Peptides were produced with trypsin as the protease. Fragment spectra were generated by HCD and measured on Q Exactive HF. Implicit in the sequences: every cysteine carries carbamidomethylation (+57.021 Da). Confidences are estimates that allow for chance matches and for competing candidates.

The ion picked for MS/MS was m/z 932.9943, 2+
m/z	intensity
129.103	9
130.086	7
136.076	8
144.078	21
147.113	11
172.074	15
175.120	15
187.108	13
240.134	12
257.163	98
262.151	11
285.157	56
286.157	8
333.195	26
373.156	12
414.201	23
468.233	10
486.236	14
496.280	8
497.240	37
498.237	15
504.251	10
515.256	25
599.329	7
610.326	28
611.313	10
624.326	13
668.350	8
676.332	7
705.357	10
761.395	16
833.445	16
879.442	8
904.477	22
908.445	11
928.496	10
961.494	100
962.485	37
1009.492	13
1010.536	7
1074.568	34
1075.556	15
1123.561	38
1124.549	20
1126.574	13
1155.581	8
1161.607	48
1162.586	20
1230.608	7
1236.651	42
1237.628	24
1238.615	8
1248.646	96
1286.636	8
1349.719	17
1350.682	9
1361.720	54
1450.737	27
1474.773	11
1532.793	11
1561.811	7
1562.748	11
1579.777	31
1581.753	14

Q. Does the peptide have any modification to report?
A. None to report.

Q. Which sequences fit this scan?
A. GMTTLLSSLGAQCVIASR (99%)

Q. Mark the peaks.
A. 961.49 (b(10)); 1248.65 (y(12)); 1361.72 (y(13)); 1161.61 (y(11)); 1074.57 (y(10)); 904.48 (b(9)); 833.45 (y(7)); 175.12 (y(1)); 486.24 (b(5)-H2O); 373.16 (b(4)-H2O); 1532.79 (b(15)); 262.15 (y(2)); 504.25 (b(5)); 599.33 (b(6)-H2O); 1230.61 (y(12)-H2O)

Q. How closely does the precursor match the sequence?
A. Referenced to the computed m/z of 932.9846, the error is +10.4 ppm.